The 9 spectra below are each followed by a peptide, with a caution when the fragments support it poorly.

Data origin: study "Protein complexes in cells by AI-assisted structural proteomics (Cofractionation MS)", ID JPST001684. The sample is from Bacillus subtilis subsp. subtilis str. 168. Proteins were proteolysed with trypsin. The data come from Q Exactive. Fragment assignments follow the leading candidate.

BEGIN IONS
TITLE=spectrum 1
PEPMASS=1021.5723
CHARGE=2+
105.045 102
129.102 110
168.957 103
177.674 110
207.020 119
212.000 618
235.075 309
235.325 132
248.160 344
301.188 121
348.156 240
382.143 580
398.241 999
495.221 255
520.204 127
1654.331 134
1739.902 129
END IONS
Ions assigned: 129.102 y1-H2O | 235.075 b2 | 301.188 y3 | 382.143 b3 | 398.241 y4
Match: SM(+15.99)FIVSANPLALGLLTPPGK (fairly confident)
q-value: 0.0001; Taxon: Bacillus subtilis; Precursor neutral mass: 2041.130 Da

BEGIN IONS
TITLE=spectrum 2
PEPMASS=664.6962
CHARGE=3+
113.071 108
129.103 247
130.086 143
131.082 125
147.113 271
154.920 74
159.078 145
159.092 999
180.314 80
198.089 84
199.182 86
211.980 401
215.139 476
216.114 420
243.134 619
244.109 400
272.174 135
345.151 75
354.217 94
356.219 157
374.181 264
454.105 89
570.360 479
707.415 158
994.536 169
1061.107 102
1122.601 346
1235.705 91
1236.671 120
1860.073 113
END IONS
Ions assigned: 129.103 y1-H2O | 130.086 y1-NH3 | 131.082 a2 | 147.113 y1 | 159.078 b2 | 159.092 imm(W) | 198.089 b3-H2O | 215.139 int IE-CO | 216.114 int GW-CO | 243.134 int IE | 244.109 int GW | 354.217 y6^2+ | 356.219 int IEI | 570.360 y5 | 707.415 y6 | 994.536 y9 | 1122.601 y11 | 1235.705 y12
Match: GTGWIEILGAGMVHPNVLK (fairly confident)
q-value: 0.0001; Taxon: Bacillus subtilis; Precursor neutral mass: 1991.067 Da

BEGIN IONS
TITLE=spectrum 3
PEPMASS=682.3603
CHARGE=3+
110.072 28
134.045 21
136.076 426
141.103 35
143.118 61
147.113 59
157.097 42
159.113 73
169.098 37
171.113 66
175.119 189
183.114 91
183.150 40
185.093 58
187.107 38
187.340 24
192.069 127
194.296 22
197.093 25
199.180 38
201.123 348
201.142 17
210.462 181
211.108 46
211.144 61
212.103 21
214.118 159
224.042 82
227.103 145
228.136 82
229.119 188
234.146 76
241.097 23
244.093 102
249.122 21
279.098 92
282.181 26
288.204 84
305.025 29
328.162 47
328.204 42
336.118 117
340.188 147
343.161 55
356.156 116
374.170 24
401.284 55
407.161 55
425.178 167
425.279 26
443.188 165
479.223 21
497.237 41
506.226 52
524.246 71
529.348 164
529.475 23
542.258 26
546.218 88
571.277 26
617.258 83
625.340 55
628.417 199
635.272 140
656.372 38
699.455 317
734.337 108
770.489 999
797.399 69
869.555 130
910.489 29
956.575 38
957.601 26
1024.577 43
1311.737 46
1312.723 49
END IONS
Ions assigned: 136.076 imm(Y) | 143.118 int AV-CO | 157.097 int PS-CO | 159.113 int SV-CO | 169.098 int SV-H2O | 171.113 int AV | 175.119 y1 | 185.093 int PS | 187.107 int SV | 201.123 a2 | 211.108 b2-H2O | 228.136 int VQ | 229.119 b2 | 244.093 int DGA | 279.098 int YD | 288.204 y2 | 336.118 int YDG | 343.161 int DGAV | 356.156 int PSGN | 374.170 b3-H2O | 401.284 y3 | 443.188 int PSGNS | 529.348 y4 | 542.258 int PSGNSV | 546.218 b5-H2O | 617.258 b6-H2O | 628.417 y5 | 635.272 b6 | 656.372 y13^2+ | 699.455 y6 | 734.337 b7 | 770.489 y7 | 869.555 y8 | 956.575 y9 | 1311.737 y13
Match: EVYDGAVPSGNSVAAVQLLR (confident)
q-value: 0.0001; Taxon: Bacillus subtilis; Precursor neutral mass: 2044.059 Da

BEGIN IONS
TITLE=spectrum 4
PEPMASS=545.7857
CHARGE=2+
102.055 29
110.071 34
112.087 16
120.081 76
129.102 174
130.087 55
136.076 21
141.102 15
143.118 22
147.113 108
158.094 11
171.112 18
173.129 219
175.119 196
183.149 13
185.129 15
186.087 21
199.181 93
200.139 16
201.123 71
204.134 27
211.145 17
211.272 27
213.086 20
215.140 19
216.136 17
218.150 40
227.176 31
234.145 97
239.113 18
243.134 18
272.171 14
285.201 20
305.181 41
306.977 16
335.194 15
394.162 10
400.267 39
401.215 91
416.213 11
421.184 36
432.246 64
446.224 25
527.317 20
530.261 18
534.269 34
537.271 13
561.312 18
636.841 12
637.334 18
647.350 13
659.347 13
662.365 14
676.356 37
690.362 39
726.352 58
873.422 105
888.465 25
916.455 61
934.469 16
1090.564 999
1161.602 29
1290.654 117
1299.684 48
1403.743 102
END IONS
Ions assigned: 102.055 imm(E) | 112.087 imm(R-NH3) | 120.081 imm(F) | 158.094 y1-NH3 | 173.129 a2 | 175.119 y1 | 201.123 b2 | 401.215 y3 | 530.261 y4 | 537.271 precursor-NH3^2+ | 561.312 b5 | 662.365 a6 | 690.362 b6 | 726.352 y6-NH3 | 873.422 y7-NH3 | 888.465 a8 | 916.455 b8 | 1090.564 precursor
Match: SLFGREPER (fairly confident)
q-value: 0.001; Taxon: Bacillus subtilis; Precursor neutral mass: 1089.557 Da

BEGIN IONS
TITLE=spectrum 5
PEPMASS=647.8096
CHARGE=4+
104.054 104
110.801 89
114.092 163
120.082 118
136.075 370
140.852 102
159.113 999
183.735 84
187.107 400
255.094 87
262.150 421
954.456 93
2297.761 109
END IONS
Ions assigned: 104.054 imm(M) | 136.075 imm(Y) | 159.113 a2 | 187.107 b2 | 262.150 y2 | 954.456 y16^2+
Match: SVMSYIDAINLAMKEEMERDSR (tentative)
Precursor neutral mass: 2587.209 Da

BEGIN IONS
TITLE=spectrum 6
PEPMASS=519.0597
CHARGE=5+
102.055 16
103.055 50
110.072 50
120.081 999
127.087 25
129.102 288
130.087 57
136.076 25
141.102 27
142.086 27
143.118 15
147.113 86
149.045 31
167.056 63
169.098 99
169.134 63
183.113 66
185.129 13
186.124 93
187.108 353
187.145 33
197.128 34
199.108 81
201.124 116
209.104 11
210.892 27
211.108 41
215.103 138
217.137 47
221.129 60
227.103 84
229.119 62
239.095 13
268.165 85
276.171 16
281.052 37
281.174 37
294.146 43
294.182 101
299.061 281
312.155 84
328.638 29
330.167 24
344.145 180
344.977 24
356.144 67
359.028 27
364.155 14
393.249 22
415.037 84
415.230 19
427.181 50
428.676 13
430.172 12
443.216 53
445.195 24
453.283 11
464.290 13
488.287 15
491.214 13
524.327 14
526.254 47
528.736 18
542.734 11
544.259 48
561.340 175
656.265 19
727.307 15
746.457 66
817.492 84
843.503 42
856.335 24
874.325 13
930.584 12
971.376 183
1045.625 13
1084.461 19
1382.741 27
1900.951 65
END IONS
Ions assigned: 102.055 imm(E) | 110.072 imm(H) | 120.081 imm(F) | 129.102 y1-H2O | 130.087 y1-NH3 | 136.076 imm(Y) | 141.102 int PA-CO | 147.113 y1 | 169.098 int PA | 183.113 int VT-H2O | 185.129 int LA | 186.124 int GK | 187.108 a2 | 197.128 y3^2+ | 199.108 int PE-CO | 201.124 int VT | 209.104 int HA | 211.108 int VE-H2O | 215.103 b2 | 227.103 int PE | 229.119 int VE | 268.165 int PAV | 276.171 y2-H2O | 281.174 y5^2+ | 294.182 y2 | 312.155 int EVT-H2O | 330.167 int EVT | 344.145 b3 | 356.144 int PEE | 393.249 y3 | 430.172 int EYH | 443.216 b4 | 464.290 y4 | 526.254 b5-H2O | 544.259 b5 | 561.340 y5 | 656.265 int PEEYH | 727.307 int PEEYHA | 746.457 y7 | 817.492 y8 | 930.584 y9 | 1382.741 y13 | 1900.951 y17
Match: DVEVTFPEEYHAEDLAGKPAVFK (confident)
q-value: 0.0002; Taxon: Bacillus subtilis; Precursor neutral mass: 2590.262 Da

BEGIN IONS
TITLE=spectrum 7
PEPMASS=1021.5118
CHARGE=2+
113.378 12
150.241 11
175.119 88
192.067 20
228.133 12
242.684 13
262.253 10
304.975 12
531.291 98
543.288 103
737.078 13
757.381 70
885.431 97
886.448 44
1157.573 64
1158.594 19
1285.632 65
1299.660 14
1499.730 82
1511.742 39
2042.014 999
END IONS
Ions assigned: 175.119 y1 | 531.291 y4 | 543.288 b5 | 757.381 b7 | 885.431 y8 | 1157.573 b11 | 1285.632 y12 | 1299.660 b13 | 1499.730 y14 | 1511.742 b15 | 2042.014 precursor
Match: RTIGDVDIATDAAPDQVER (fairly confident)
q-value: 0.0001; Taxon: Bacillus subtilis; Precursor neutral mass: 2041.009 Da

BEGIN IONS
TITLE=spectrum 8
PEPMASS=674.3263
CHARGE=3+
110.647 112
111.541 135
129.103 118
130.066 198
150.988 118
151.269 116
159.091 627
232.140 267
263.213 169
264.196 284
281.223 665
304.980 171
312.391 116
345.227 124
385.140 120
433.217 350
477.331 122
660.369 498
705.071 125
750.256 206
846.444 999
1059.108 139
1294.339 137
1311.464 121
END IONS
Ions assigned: 159.091 imm(W) | 232.140 y2 | 345.227 y3 | 660.369 y6 | 750.256 b6 | 846.444 y7
Match: NEM(+15.99)EETIAQIWSEVLGR (fairly confident)
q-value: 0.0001; Taxon: Bacillus subtilis; Precursor neutral mass: 2019.957 Da

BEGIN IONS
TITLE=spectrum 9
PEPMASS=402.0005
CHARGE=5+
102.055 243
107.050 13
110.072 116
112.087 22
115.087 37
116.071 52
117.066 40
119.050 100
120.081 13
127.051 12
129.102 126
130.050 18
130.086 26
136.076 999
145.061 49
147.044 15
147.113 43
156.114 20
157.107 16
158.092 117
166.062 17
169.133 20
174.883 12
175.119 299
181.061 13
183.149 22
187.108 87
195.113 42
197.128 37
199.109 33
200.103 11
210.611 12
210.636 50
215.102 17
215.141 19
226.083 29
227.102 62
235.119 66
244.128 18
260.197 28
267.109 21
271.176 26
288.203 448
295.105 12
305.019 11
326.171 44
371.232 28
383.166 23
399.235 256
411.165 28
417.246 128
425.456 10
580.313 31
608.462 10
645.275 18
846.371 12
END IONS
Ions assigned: 102.055 imm(E) | 110.072 imm(H) | 112.087 imm(R-NH3) | 117.066 a2 | 127.051 b2-H2O | 136.076 imm(Y) | 145.061 b2 | 157.107 y1-H2O | 158.092 y1-NH3 | 175.119 y1 | 199.109 int PE-CO | 200.103 int AQ | 227.102 int PE | 235.119 int HP | 267.109 int EH | 271.176 y2-NH3 | 288.203 y2 | 326.171 int PEV | 383.166 a4 | 399.235 y3-H2O | 411.165 b4 | 417.246 y3 | 580.313 y4 | 645.275 b6
Match: GSEHPHEAQKPEVYELR (fairly confident)
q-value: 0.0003; Taxon: Bacillus subtilis; Precursor neutral mass: 2004.966 Da